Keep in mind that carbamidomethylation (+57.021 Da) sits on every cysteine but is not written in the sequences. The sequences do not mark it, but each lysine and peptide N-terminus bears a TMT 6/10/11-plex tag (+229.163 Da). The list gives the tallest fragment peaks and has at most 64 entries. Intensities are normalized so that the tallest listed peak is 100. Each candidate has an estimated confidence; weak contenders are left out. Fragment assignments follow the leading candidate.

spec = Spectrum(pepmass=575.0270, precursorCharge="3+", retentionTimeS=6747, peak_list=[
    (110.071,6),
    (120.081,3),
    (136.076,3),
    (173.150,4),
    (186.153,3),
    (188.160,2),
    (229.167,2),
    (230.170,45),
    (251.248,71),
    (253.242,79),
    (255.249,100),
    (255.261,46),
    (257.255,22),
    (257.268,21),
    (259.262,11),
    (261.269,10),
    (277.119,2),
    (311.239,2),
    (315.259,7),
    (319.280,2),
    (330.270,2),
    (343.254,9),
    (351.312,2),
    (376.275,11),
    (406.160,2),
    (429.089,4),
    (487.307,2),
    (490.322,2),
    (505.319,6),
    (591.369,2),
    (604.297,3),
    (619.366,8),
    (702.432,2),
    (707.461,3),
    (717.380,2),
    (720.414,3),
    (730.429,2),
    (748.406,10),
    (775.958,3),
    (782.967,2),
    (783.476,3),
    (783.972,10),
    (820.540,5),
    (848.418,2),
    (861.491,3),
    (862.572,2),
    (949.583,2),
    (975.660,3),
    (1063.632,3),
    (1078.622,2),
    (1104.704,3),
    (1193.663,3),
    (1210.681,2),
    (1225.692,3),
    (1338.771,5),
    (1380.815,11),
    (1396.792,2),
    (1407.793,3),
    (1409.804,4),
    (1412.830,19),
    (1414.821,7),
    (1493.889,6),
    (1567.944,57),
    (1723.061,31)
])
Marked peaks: 376.275 -> y1 +K; 505.319 -> y2 +E; 862.572 -> y3 +K; 975.660 -> y4 +I; 1104.704 -> y5 +E; 1380.815 -> y7 +FE; 343.254 -> b1 +L; 490.322 -> b2 +F; 619.366 -> b3 +E; 748.406 -> b4 +E; 861.491 -> b5 +I; 487.307 -> y2-H2O; 315.259 -> a1; 591.369 -> a3; 720.414 -> a4; 1723.061 -> p; 120.081 -> immonium F; 230.170 -> cleaved tag
Likeliest peptide: LFEEIKEK 90%
Modified residues: only the fixed ones
Elemental formula: C72[13C]12H138N13[15N]3O21
Calculated monoisotopic mass: 1722.0536 Da
Intensity explained: 23%
Precursor neutral mass: 1722.059 Da
Order taken from the database: none

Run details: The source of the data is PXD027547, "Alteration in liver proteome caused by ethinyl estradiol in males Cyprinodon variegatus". The sample was taken from Cyprinodon variegatus. Liver proteins extracted in urea/thiourea/CHAPS by sonication, acetone precipitated, trypsin digested, TMT10-plex labelled, pooled, high-pH reversed-phase fractionated into 8 fractions; nanoLC (EASY-nLC) ESI-MS/MS on LTQ Orbitrap Elite. Conditions of this sample: run type: fraction series; material: liver; sex: male; TMT mix: 5 ethinyl estradiol 100 ng/L pools and 5 solvent control (DMSO) pools; time: 7 days exposure. Digestion of the proteins employed trypsin. The instrument used was LTQ Orbitrap Elite.